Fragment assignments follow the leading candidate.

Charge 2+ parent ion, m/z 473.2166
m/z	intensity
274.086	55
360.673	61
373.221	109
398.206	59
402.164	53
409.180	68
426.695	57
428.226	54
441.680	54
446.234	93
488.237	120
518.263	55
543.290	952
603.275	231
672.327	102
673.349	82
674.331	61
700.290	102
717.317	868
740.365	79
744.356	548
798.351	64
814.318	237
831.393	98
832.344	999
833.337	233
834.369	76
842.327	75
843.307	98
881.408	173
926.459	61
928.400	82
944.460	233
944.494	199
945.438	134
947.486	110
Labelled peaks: {"y3": 373.221, "y5": 603.275, "y6-NH3": 700.290, "y6": 717.317, "y7": 832.344}
Proposed peptide: IDNDDTPR (prob. 99%)
Mods: none; Precursor error: -1.4 ppm; Bond coverage: 4 of 7; Measured neutral mass: 944.419 Da

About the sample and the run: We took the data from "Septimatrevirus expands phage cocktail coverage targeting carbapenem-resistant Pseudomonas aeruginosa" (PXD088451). Enzymatic digestion was performed using trypsin. Source instrument: timsTOF HT.